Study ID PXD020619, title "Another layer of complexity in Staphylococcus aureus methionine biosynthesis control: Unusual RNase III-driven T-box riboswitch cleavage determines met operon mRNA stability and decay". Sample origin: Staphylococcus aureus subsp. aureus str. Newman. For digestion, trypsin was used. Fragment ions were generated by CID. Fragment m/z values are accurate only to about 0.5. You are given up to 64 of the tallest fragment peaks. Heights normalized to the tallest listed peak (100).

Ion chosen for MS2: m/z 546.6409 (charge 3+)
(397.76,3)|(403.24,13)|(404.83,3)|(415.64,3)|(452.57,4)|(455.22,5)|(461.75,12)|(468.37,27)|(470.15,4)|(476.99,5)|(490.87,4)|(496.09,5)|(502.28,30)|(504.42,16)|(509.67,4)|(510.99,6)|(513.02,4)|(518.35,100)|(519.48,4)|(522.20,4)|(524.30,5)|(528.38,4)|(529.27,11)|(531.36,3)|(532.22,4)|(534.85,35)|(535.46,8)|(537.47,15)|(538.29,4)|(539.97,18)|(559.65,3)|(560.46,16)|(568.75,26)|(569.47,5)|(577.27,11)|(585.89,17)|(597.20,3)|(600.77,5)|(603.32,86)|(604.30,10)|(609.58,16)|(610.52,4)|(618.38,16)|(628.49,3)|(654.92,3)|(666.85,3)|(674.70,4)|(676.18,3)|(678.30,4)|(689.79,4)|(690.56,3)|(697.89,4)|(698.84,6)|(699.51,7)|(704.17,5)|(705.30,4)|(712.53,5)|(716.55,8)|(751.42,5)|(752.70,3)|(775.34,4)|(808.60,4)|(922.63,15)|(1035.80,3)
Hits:
- VRLVPGEGNITVNNR [99%]
Modifications: none; Chemical formula: C69H120N24O22; Mass error: -0.0 ppm; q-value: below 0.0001; From protein: Small ribosomal subunit protein uS9 (rpsI, A6QJ59); Organism: Staphylococcus aureus; Neutral mass: 1636.901 Da
Fragment ions:
518.35,b10++
603.32,y5
502.28,y4
468.37,b4
568.75,b11++
585.89,y11++
609.58,b12-H2O++
618.38,b12++
537.47,y10++ or a5
922.63,b9
403.24,y3
461.75,b9++
604.30,y5 M+1
751.42,b7
808.60,b8
404.83,b8++